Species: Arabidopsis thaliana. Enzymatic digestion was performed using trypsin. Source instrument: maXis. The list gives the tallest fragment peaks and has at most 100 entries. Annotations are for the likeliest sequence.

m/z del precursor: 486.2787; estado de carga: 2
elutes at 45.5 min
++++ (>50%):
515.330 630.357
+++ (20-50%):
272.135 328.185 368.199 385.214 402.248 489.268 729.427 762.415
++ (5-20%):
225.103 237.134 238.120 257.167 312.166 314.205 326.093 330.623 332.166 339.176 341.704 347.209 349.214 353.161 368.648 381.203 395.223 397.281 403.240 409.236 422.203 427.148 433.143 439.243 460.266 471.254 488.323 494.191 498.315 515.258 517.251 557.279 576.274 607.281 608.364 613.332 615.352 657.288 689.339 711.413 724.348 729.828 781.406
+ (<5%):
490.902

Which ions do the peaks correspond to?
{"402.248": "y3 +INR", "515.330": "y4 +L", "630.357": "y5 +D", "729.427": "y6 +V", "272.135": "y2-NH3", "385.214": "y3-NH3", "613.332": "y5-NH3", "711.413": "y6-H2O", "314.205": "a3", "328.185": "internal LVD"}

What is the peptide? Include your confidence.
ELVDLINR
Certainty: confident
Other possibilities: -

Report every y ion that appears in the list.
y3, y4, y5 and y6.